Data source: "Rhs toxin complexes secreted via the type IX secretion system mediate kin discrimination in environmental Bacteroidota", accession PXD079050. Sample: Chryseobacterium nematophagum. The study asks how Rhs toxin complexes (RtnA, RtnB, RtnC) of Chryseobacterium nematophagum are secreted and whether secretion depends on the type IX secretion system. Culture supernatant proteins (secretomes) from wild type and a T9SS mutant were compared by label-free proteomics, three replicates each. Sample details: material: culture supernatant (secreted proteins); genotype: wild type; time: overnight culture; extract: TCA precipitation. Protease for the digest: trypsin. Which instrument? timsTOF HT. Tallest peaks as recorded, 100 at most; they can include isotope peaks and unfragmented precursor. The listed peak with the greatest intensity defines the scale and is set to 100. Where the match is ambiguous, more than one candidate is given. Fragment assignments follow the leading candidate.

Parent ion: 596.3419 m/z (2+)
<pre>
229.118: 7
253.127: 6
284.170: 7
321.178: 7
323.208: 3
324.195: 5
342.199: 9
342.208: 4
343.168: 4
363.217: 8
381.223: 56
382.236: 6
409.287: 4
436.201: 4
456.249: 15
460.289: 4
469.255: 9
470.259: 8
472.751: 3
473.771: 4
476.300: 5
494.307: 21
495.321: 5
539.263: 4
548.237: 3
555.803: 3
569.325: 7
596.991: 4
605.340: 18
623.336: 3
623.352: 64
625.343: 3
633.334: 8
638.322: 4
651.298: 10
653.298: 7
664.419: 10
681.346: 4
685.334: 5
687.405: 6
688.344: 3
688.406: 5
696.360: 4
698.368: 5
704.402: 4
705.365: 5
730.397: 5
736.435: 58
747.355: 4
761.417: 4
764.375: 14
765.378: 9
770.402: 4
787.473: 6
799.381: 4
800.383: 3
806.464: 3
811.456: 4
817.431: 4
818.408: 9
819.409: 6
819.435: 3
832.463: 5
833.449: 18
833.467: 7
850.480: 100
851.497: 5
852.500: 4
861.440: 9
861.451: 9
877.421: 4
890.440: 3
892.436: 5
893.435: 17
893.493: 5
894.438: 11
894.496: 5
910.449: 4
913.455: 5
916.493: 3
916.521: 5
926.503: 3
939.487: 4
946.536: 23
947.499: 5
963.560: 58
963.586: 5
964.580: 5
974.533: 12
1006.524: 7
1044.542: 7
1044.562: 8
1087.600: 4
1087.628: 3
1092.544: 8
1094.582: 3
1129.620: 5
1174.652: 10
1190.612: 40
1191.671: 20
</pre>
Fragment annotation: y7 = 850.480 | y5 = 623.352 | y6 = 736.435 | y8 = 963.560 | y3 = 381.223 | y8-NH3 = 946.536 | y4 = 494.307 | p = 1191.671 | y5-H2O = 605.340 | y7-NH3 = 833.449 | b4 = 456.249 | b3 = 342.199 | int. LNIE = 470.259 | b5 = 569.325 | b2 = 229.118 | y2 = 284.170 | y4-H2O = 476.300 | b3-H2O = 324.195 | b6 = 698.368 | y7-H2O = 832.463 | b7 = 811.456 | y8-NH3²⁺ = 473.771 | b6-NH3 = 681.346
Call: DLLNIELPHK
Certainty: secure, 99%
Mods: none | Calculated monoisotopic mass: 1190.6659 Da | Precursor mass error: +2.8 ppm | Share of listed intensity explained: 52% | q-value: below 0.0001 | Neutral mass: 1190.669 Da